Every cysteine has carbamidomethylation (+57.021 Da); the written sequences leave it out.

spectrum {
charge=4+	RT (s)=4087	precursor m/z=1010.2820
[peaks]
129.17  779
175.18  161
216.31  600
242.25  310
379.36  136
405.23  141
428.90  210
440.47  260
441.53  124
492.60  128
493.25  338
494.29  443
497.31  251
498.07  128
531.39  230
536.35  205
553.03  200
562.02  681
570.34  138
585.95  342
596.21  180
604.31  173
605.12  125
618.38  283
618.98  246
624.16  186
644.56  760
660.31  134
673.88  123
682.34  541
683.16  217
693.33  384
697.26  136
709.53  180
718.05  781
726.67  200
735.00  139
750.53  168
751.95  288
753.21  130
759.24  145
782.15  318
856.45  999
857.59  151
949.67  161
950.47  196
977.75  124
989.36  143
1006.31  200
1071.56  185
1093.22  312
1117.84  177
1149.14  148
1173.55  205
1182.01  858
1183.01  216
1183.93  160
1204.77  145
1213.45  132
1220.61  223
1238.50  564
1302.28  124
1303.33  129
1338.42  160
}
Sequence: KLHDEEIQELQAQIQEQHVQIDVDVSKPDLTAALR isolated at M+1 [leaning, 70%]; KLHDEEIQELQAQIQEQHVQ[Deamidated]IDVDVSKPDLTAALR [doubtful, 5%]
Assigned peaks (first sequence): 175.18 [y1 +R]; 531.39 [y5]; 644.56 [y6 +L]; 759.24 [y7 +D]; 856.45 [y8 +P]; 428.90 [y8^2]; 1071.56 [y10 +SK]; 536.35 [y10^2]; 585.95 [y11^2 +V]; 750.53 [y14^2 +DVD]; 989.36 [y18^2]; 1117.84 [y20^2 +EQ]; 1238.50 [y22^2 +IQ]; 1302.28 [y23^2 +Q]; 1220.61 [y32^3]; 242.25 [b2 +KL]; 379.36 [b3 +H]; 494.29 [b4 +D]; 497.31 [b8^2]; 562.02 [b9^2 +E]; 618.38 [b10^2 +L]; 682.34 [b11^2 +Q]; 718.05 [b12^2 +A]; 782.15 [b13^2 +Q]; 1149.14 [b19^2]; 1213.45 [b20^2 +Q]; 1182.01 [y21^2 or y31^3]; 857.59 [y8 13C]

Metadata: Biological source: Mus musculus. The study profiles the retinal proteome of three inherited retinal degeneration mouse models (rd10, RhoP23H/WT and Rpe65 knockout) against age- and sex-matched wild-type mice to find shared disease pathways and drug targets in retinitis pigmentosa. Cohorts were raised at two institutions and measured in three facilities with data-dependent or data-independent acquisition. The runs here are P23H heterozygous retinas from one data-dependent acquisition cohort. Experimental condition: material: retina; genotype: RhoP23H/WT heterozygous; health: retinitis pigmentosa model (autosomal dominant). Digestion of the proteins employed trypsin. Fragmentation: HCD; instrument: Orbitrap Fusion Lumos. Fragment tolerance: 0.5 m/z.